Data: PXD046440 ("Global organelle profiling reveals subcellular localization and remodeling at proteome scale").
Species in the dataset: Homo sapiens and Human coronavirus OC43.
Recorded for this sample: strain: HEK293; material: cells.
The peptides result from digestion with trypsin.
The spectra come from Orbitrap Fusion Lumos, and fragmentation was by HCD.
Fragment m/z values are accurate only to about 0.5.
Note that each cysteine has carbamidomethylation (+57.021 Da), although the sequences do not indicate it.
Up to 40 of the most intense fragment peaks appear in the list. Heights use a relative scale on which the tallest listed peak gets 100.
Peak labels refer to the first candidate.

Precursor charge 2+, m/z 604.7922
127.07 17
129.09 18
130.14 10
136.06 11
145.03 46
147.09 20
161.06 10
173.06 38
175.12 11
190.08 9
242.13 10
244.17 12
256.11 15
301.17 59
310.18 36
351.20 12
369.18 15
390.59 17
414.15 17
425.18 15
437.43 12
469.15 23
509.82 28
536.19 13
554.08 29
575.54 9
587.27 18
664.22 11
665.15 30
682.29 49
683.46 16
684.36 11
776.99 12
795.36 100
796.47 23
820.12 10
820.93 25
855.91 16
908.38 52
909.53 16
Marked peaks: y1+ +K at 147.09 | y2+ +Y at 310.18 | y3+ +D at 425.18 | y4+ +E at 554.08 | y5+ +Q at 682.29 | y6+ +L at 795.36 | y7+ +L at 908.38 | b2+ +GD at 173.06 | b3+ +Q at 301.17 | b4+ +L at 414.15 | y1-H2O+ at 129.09 | y4-H2O+ at 536.19 | a2+ at 145.03 | immonium Y at 136.06 | y5+ 13C at 683.46 | y6+ 13C at 796.47 | y7+ 13C at 909.53
Match: GDQLLQEDYK [very strong]
PTMs: none
Monoisotopic mass: 1207.5721 Da
Protein: Flap endonuclease GEN homolog 1 (GEN1, Q17RS7)
Position in protein: 740-749
Species: Homo sapiens